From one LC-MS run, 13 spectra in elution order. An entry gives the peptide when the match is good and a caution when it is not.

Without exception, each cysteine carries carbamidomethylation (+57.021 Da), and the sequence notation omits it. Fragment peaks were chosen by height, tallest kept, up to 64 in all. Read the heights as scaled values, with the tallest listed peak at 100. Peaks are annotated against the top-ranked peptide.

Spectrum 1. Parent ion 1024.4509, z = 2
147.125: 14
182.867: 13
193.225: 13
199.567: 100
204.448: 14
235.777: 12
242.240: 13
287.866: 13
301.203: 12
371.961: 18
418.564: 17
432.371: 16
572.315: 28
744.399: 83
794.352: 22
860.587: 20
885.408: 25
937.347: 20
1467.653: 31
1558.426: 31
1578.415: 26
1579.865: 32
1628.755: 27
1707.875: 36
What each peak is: 572.315 y5, 744.399 y7 +AT, 1467.653 y13
Top hit: HNQSNHQDNNDATPVNSR - 60%

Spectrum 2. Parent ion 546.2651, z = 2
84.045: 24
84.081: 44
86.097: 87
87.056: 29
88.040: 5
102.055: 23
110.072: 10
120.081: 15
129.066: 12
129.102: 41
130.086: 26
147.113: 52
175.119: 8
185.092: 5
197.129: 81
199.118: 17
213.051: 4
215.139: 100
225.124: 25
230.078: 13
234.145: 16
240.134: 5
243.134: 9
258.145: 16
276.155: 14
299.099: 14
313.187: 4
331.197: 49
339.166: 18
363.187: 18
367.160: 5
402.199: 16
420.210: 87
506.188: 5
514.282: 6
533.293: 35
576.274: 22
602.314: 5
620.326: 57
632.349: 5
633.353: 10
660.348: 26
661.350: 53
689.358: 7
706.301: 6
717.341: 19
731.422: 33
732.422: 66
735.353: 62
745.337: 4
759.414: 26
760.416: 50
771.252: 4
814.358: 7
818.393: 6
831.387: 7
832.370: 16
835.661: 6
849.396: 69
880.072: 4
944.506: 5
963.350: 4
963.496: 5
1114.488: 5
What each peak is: 147.113 y1 +K, 276.155 y2 +E, 363.187 y3 +S, 420.210 y4 +G, 533.293 y5 +L, 620.326 y6 +S, 735.353 y7 +D, 849.396 y8 +N, 243.134 b2 +EL, 129.102 y1-H2O, 130.086 y1-NH3, 258.145 y2-H2O, 402.199 y4-H2O, 602.314 y6-H2O, 717.341 y7-H2O, 831.387 y8-H2O, 832.370 y8-NH3, 225.124 b2-H2O, 339.166 b3-H2O, 102.055 a1, 215.139 a2, 230.078 internal ND, 84.045 E-H2O immonium, 84.081 K-NH3 immonium, 86.097 L/I immonium, 87.056 N immonium, 88.040 D immonium
Top hit: ELNDSLGSEK - 99%
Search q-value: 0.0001

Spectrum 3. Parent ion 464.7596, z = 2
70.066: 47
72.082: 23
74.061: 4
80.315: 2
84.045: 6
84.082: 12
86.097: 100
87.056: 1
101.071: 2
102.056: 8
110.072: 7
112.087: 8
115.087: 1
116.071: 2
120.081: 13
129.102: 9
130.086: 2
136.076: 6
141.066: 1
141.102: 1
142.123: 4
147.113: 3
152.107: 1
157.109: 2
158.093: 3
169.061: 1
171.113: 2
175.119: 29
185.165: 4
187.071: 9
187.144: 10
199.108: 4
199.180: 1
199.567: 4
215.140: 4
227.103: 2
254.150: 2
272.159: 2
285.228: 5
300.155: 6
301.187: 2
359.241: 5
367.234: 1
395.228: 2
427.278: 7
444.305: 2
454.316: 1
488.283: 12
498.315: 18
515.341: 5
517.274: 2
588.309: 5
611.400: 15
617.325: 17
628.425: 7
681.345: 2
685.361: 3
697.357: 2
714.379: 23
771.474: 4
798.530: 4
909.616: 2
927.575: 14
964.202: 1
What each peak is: 175.119 y1 +R, 359.241 y3 +AL, 488.283 y4 +E, 617.325 y5 +E, 714.379 y6 +P, 215.140 b2 +LT, 157.109 y1-H2O, 158.093 y1-NH3, 697.357 y6-NH3, 187.144 a2, 171.113 internal TP-CO, 199.108 internal TP, 227.103 internal PE, 70.066 P immonium, 74.061 T immonium, 84.045 E-H2O immonium, 86.097 L/I immonium, 102.056 E immonium, 112.087 R-NH3 immonium
Top hit: LTPEEALR - 99%
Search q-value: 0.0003
Likely also present: EGILALRR/2 at m/z 464.29, with 187.071 b2, 300.155 b3, 444.305 y3, 515.341 y4, 628.425 y5, 798.530 y7

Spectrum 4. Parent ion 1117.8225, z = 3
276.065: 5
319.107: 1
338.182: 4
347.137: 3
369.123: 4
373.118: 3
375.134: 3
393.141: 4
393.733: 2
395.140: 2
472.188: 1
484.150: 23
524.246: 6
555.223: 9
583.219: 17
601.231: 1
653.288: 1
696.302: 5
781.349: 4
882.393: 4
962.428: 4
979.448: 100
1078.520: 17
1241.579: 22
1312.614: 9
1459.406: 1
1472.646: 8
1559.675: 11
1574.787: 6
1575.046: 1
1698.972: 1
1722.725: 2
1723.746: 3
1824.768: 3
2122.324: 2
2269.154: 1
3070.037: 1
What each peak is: 338.182 y2 +YR, 524.246 y4 +GE, 653.288 y5 +E, 781.349 y6 +Q, 882.393 y7 +T, 979.448 y8 +P, 1078.520 y9 +V, 1241.579 y10 +Y, 1312.614 y11 +A, 1472.646 y12 +C, 1559.675 y13 +S, 1722.725 y14 +Y, 601.231 b5, 962.428 y8-NH3, 369.123 b3-H2O, 484.150 b4-H2O, 583.219 b5-H2O, 696.302 b6-H2O, 276.065 internal CD, 319.107 internal SCA, 373.118 internal PCD, 375.134 internal CDV, 395.140 internal CAY, 472.188 internal PCDV
Top hit: EPCDVLSNNDKQQTYSCAYVPTQEGEYR - 90%
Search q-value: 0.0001

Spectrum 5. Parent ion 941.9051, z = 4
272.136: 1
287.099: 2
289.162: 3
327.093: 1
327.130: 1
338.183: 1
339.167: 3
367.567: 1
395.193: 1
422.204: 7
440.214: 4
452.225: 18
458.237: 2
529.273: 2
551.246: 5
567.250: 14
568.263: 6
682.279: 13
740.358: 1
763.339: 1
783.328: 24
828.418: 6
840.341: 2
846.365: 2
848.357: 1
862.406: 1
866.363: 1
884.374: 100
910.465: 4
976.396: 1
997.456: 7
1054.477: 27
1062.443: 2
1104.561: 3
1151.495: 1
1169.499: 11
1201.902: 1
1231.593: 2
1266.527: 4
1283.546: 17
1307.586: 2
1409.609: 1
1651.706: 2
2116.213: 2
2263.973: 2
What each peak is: 289.162 y2 +NR, 452.225 y3 +Y, 567.250 y4 +D, 682.279 y5 +D, 783.328 y6 +T, 884.374 y7 +T, 997.456 y8 +I, 1054.477 y9 +G, 1169.499 y10 +D, 1283.546 y11 +N, 272.136 y2-NH3, 866.363 y7-H2O, 1151.495 y10-H2O, 1266.527 y11-NH3, 338.183 b3-H2O, 339.167 b3-NH3, 440.214 b4-NH3, 846.365 b7-H2O, 976.396 b8-NH3, 1062.443 b9-H2O, 1409.609 b12-H2O, 287.099 internal NDG
Top hit: QINTEYDESFLSHTNIDDNNMNDGITTDDYNR - 90%
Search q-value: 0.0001
Likely also present: EVMEQYYIGEIAPADR/2 at m/z 942.45, with 458.237 y4, 529.273 y5, 828.418 y8, 1104.561 y10

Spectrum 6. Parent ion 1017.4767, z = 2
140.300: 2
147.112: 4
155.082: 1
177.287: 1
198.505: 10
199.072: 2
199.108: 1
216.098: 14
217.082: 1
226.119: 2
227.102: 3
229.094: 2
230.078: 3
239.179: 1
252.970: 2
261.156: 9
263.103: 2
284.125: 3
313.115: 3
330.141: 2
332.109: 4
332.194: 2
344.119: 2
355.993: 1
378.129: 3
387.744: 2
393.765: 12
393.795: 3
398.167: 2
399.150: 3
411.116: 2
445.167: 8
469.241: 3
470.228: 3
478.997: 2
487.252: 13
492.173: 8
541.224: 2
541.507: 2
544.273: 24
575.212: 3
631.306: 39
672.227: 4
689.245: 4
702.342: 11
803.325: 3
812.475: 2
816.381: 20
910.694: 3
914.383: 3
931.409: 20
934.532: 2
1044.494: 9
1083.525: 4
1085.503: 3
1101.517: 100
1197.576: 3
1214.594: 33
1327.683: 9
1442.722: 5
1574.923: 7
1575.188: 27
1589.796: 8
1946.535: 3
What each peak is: 147.112 y1 +K, 261.156 y2 +N, 487.252 y4 +PE, 544.273 y5 +G, 631.306 y6 +S, 702.342 y7 +A, 816.381 y8 +N, 931.409 y9 +D, 1044.494 y10 +L, 1101.517 y11 +G, 1214.594 y12 +L, 1327.683 y13 +L, 1442.722 y14 +D, 1589.796 y15 +F, 216.098 b2 +TN, 330.141 b3 +N, 445.167 b4 +D, 469.241 y4-H2O, 470.228 y4-NH3, 914.383 y9-NH3, 1197.576 y12-NH3, 199.072 b2-NH3, 313.115 b3-NH3, 575.212 b5-NH3, 689.245 b6-H2O, 803.325 b7-NH3, 155.082 internal GP, 199.108 internal PE-CO, 227.102 internal PE, 229.094 internal NN, 230.078 internal ND, 263.103 internal DF, 284.125 internal GPE, 344.119 internal NND, 378.129 internal DFD, 398.167 internal GPEN, 492.173 internal NDFD
Top hit: TNNDFDLLGLDNASGPENK - 99%
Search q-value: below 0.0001

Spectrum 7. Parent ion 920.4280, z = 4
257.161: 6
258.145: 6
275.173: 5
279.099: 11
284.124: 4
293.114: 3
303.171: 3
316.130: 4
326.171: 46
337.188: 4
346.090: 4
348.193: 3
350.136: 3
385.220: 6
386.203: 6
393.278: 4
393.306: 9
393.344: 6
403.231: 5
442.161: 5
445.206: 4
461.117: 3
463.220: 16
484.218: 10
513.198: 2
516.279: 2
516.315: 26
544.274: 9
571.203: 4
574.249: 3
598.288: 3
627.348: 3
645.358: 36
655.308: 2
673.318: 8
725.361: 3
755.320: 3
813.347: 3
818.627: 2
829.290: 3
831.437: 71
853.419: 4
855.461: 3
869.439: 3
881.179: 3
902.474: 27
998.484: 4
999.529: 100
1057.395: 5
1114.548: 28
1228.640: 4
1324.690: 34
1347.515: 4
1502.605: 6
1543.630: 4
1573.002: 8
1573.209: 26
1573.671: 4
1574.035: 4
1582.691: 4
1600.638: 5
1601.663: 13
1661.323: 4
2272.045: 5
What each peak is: 275.173 y2 +QK, 403.231 y3 +Q, 516.315 y4 +L, 645.358 y5 +E, 831.437 y6 +W, 902.474 y7 +A, 999.529 y8 +P, 1114.548 y9 +D, 1324.690 y11 +PI, 348.193 b3 +AIY, 463.220 b4 +D, 755.320 b6 +YE, 257.161 y2-H2O, 258.145 y2-NH3, 385.220 y3-H2O, 386.203 y3-NH3, 627.348 y5-H2O, 445.206 b4-H2O, 1573.671 b28-NH3^2, 279.099 internal YD, 284.124 internal EGP, 293.114 internal YE, 316.130 internal WE, 326.171 internal PID, 346.090 internal DDD, 350.136 internal YEG, 442.161 internal YDY, 461.117 internal DDDD, 484.218 internal PAWE, 571.203 internal YDYE, 725.361 internal PAWELQ
Top hit: AIYDYEGPVDDDDDVESNKDVPIDPAWELQQK - 90%
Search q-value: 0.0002

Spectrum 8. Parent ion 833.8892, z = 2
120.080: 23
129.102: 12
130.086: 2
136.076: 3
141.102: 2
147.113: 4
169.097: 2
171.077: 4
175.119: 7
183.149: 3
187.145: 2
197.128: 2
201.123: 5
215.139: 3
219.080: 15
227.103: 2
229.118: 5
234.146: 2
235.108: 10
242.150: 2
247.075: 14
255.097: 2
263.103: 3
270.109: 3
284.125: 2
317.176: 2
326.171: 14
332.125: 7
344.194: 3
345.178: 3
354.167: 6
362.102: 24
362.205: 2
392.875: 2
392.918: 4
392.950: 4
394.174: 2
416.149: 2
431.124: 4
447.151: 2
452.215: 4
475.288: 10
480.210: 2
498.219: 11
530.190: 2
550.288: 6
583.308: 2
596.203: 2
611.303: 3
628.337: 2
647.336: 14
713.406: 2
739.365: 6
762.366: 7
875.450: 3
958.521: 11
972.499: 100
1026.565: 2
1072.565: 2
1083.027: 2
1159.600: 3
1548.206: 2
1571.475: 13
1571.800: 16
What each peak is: 147.113 y1 +K, 234.146 y2 +S, 362.205 y3 +Q, 475.288 y4 +I, 647.336 y6 +GD, 762.366 y7 +D, 875.450 y8 +L, 972.499 y9 +P, 247.075 b2 +DM, 362.102 b3 +D, 596.203 b5 +FS, 129.102 y1-H2O, 130.086 y1-NH3, 344.194 y3-H2O, 345.178 y3-NH3, 219.080 a2, 197.128 internal VP, 201.123 internal LD-CO, 229.118 internal LD, 235.108 internal FS, 242.150 internal IQ, 263.103 internal DF, 326.171 internal PLD, 498.219 internal PLDGD, 611.303 internal PLDGDI, 120.080 F immonium
Top hit: DMDFSVPLDGDIQSK - 99%
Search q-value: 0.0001

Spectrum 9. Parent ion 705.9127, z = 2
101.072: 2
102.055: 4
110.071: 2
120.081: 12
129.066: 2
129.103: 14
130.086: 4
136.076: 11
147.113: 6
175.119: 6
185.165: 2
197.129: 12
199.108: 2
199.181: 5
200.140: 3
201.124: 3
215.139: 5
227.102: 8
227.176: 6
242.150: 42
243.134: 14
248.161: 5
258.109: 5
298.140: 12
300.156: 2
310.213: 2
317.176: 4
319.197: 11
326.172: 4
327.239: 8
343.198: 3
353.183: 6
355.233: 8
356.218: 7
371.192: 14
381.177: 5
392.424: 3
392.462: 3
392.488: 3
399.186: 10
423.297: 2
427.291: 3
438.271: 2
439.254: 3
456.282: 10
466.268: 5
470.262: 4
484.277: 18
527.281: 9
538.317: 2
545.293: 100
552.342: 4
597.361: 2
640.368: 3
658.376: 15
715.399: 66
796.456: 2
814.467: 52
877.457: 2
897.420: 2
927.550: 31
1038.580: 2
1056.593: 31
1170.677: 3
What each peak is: 147.113 y1 +K, 248.161 y2 +T, 319.197 y3 +A, 545.293 y5 +PE, 658.376 y6 +L, 715.399 y7 +G, 814.467 y8 +V, 927.550 y9 +I, 1056.593 y10 +E, 129.066 b2 +GA, 242.150 b3 +L, 355.233 b4 +L, 484.277 b5 +E, 597.361 b6 +I, 129.103 y1-H2O, 130.086 y1-NH3, 527.281 y5-H2O, 640.368 y6-H2O, 796.456 y8-H2O, 1038.580 y10-H2O, 466.268 b5-H2O, 101.072 a2, 327.239 a4, 456.282 a5, 199.108 internal PE-CO, 199.181 internal LL-CO, 215.139 internal LE-CO, 227.102 internal PE, 227.176 internal LL, 243.134 internal LE, 298.140 internal PEA, 356.218 internal LLE, 399.186 internal PEAT, 102.055 E immonium
Top hit: GALLEIVGLPEATK - 99%
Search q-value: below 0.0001

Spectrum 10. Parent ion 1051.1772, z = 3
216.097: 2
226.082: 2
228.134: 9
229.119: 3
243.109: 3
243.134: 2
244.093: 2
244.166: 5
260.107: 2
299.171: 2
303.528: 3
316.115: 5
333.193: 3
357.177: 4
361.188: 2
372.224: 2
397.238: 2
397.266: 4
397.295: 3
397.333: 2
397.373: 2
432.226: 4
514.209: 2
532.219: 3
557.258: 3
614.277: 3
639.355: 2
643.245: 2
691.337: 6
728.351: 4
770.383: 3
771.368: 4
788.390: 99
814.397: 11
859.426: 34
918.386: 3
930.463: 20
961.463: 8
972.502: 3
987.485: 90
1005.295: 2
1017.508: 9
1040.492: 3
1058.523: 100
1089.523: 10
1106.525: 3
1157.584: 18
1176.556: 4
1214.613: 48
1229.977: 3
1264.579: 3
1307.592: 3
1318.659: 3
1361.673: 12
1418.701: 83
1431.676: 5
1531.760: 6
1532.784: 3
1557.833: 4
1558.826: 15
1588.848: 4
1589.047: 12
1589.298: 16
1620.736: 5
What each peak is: 691.337 y7, 788.390 y8 +P, 859.426 y9 +A, 930.463 y10 +A, 987.485 y11 +G, 1058.523 y12 +A, 1157.584 y13 +V, 1214.613 y14 +G, 1361.673 y15 +F, 1418.701 y16 +G, 228.134 b2 +LN, 357.177 b3 +E, 557.258 b5 +AE, 814.397 b7 +KE, 961.463 b8 +F, 1089.523 b9 +Q, 1176.556 b10 +S, 1307.592 b11 +M, 1620.736 b14 +QNA, 770.383 y8-H2O, 771.368 y8-NH3, 216.097 internal QS, 226.082 internal NE-H2O, 243.109 internal QN, 244.093 internal NE, 260.107 internal MQ, 299.171 internal NAI, 361.188 internal GFGV
Top hit: LNEAEKEFQSMQNAIGFGVAGAAPGSGLSDR - 99%
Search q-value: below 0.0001

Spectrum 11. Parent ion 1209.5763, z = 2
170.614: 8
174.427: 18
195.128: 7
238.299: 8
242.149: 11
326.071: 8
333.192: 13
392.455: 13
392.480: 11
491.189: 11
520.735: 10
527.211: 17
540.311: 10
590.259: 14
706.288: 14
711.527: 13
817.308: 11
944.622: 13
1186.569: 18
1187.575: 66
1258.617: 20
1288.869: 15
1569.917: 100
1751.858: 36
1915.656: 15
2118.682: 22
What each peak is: 333.192 y2 +WK, 1186.569 y10, 491.189 b4, 590.259 b5 +V, 817.308 b7-NH3
Top hit: DFNNVDEILTAPEGQDEVVWK - 60%

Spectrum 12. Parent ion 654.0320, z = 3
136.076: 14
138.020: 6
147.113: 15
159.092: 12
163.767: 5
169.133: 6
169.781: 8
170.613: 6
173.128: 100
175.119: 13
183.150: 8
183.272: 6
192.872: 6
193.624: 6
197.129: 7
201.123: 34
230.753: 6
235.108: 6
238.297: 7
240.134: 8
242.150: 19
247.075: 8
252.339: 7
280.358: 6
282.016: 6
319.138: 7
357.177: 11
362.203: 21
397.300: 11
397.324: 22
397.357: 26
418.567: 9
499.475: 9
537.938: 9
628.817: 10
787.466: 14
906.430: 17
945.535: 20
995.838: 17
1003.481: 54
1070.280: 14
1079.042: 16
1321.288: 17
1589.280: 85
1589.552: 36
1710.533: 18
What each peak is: 147.113 y1 +K, 362.203 y3 +SQ, 787.466 y7, 945.535 y9 +GT, 201.123 b2 +SI, 173.128 a2, 357.177 internal DLQ
Top hit: SIMDLQLLTGTAIQISQK - 90%
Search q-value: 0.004

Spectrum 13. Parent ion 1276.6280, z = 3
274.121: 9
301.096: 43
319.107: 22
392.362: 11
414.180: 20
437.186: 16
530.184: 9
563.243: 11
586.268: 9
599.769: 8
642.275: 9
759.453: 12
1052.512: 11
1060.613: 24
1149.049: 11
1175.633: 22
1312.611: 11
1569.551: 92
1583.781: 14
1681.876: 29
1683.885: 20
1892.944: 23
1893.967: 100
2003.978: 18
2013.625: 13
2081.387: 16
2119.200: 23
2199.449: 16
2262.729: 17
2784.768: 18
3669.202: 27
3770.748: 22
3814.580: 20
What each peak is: 759.453 y6, 1060.613 y9 +STL, 1175.633 y10 +D, 1681.876 y15, 1893.967 y17 +PD, 319.107 b3 +ACS, 301.096 b3-H2O, 414.180 b4-H2O
Top hit: ACSIAQTAFNESIGQLDQPDSGSFKDSTLVMQLLR - 60%

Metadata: The biological material was derived from Schistosoma mansoni. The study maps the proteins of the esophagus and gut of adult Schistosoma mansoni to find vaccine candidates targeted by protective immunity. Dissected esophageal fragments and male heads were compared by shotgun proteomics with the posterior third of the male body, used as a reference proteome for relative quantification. Recorded for this sample: material: esophageal fragment; time: adult, 45 days after mouse infection. Protease for the digest: trypsin.